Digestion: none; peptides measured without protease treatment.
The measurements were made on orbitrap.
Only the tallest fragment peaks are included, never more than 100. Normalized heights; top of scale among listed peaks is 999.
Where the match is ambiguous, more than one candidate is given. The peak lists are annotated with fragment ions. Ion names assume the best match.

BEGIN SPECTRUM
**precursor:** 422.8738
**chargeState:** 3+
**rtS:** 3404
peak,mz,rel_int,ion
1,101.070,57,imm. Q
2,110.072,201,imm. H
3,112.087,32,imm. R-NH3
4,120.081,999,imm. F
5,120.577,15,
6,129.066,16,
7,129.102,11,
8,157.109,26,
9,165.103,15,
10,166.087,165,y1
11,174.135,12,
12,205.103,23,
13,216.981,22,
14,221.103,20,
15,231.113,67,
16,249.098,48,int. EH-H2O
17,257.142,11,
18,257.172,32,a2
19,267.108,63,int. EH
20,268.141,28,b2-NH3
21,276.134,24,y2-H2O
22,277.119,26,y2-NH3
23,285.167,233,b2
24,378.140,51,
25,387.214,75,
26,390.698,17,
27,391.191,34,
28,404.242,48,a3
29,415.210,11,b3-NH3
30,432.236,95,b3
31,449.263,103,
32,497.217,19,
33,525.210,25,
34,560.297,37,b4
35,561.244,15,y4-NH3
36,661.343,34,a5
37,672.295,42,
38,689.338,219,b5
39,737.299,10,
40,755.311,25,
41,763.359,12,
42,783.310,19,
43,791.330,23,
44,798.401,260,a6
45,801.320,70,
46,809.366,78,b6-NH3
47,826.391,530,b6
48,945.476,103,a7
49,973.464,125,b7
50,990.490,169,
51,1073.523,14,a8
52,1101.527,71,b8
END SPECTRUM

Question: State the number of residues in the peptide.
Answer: 9 residues long.

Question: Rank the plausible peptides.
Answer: RQFQEHFQF
Est. probability: 99%

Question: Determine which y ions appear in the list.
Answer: y1.

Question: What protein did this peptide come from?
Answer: Zinc finger CCCH domain-containing protein 7B (ZC3H7B, Q9UGR2), residues 606 to 614.